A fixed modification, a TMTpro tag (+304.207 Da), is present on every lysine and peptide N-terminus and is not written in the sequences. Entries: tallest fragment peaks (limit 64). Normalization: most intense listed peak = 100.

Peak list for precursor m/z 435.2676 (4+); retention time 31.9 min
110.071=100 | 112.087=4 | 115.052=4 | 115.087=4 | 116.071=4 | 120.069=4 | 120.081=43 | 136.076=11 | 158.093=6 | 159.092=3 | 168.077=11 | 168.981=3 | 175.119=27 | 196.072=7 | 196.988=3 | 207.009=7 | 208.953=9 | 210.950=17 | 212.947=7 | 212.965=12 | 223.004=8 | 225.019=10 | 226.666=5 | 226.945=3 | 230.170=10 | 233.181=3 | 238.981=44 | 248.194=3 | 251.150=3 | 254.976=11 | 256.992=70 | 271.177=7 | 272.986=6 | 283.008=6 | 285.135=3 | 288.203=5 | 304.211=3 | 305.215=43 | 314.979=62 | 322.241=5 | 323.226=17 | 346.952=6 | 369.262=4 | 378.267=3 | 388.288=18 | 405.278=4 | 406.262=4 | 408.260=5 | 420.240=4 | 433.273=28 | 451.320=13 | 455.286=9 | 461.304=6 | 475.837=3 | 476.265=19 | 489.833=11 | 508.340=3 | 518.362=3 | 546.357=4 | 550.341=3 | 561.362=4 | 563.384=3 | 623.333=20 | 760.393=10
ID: QIKHFGMLR
Est. probability: 99%
Not ruled out: none
Explained intensity: 42% | Bonds covered: 7 of 8 | Species: Homo sapiens | Order not shown by the fragments: G6-M7
Identified fragments:
110.071=100 [imm. H] | 112.087=4 [imm. R-NH3] | 115.052=4 [?] | 115.087=4 [?] | 116.071=4 [?] | 120.069=4 [?] | 120.081=43 [imm. F] | 136.076=11 [?] | 158.093=6 [y1-NH3] | 159.092=3 [?] | 168.077=11 [?] | 168.981=3 [?] | 175.119=27 [y1] | 196.072=7 [?] | 196.988=3 [?] | 207.009=7 [?] | 208.953=9 [?] | 210.950=17 [?] | 212.947=7 [?] | 212.965=12 [?] | 223.004=8 [?] | 225.019=10 [?] | 226.666=5 [?] | 226.945=3 [?] | 230.170=10 [?] | 233.181=3 [?] | 238.981=44 [?] | 248.194=3 [?] | 251.150=3 [?] | 254.976=11 [?] | 256.992=70 [?] | 271.177=7 [y2-NH3] | 272.986=6 [?] | 283.008=6 [?] | 285.135=3 [?] | 288.203=5 [y2] | 304.211=3 [?] | 305.215=43 [whole tag] | 314.979=62 [?] | 322.241=5 [?] | 323.226=17 [?] | 346.952=6 [?] | 369.262=4 [?] | 378.267=3 [?] | 388.288=18 [?] | 405.278=4 [a1] | 406.262=4 [?] | 408.260=5 [?] | 420.240=4 [?] | 433.273=28 [b1] | 451.320=13 [?] | 455.286=9 [?] | 461.304=6 [?] | 475.837=3 [?] | 476.265=19 [y4] | 489.833=11 [b3++] | 508.340=3 [?] | 518.362=3 [a2] | 546.357=4 [b2] | 550.341=3 [?] | 561.362=4 [?] | 563.384=3 [?] | 623.333=20 [y5] | 760.393=10 [y6]

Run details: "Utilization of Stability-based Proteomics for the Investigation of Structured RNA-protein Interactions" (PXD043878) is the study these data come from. Taxonomy: Homo sapiens. Conditions of this sample: strain: LNCaP; material: nuclear lysate. The digestion used trypsin. MS2 spectra: HCD, acquired on Orbitrap Exploris 480.